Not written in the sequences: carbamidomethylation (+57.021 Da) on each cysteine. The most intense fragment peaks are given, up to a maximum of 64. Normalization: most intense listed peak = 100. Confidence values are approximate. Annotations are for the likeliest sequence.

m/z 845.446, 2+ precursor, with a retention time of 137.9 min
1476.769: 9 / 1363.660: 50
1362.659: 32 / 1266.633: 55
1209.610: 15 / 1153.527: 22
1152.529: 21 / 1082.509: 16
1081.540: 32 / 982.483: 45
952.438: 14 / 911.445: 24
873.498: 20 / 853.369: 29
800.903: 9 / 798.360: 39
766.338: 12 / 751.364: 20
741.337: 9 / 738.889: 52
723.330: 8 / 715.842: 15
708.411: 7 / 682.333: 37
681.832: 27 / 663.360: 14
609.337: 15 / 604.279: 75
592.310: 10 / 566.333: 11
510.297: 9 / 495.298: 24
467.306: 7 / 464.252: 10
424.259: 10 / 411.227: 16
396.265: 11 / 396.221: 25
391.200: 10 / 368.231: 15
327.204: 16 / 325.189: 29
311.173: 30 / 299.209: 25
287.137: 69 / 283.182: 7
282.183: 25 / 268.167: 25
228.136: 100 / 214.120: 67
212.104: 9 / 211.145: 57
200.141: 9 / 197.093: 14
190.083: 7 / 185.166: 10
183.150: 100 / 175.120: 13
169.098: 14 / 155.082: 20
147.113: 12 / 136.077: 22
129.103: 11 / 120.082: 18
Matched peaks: 604.279 (y6), 741.337 (y7 +H), 798.360 (y8 +G), 911.445 (y9 +L), 982.483 (y10 +A), 1209.610 (y13 +GAV), 1266.633 (y14 +G), 1476.769 (y16 +PL), 738.889 (y16^2), 214.120 (b2 +VN), 311.173 (b3 +P), 424.259 (b4 +L), 609.337 (b7 +GGA), 708.411 (b8 +V), 723.330 (y7-H2O), 197.093 (b2-NH3), 464.252 (b5-NH3), 592.310 (b7-NH3), 396.265 (a4), 228.136 (LGG internal), 268.167 (PLG internal), 325.189 (NPL internal), 495.298 (PLGGAV internal)
Best candidate: VNPLGGAVALGHPLGCTG - 99%
Modifications: only the fixed ones; Molecular formula: C73H120N22O22S; Intensity explained: 43%; Taxon: Homo sapiens; Precursor neutral mass: 1688.877 Da

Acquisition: Sample organism: Homo sapiens. Sample details: method: Q Exactive, LC-MS/MS. Fragmented using HCD.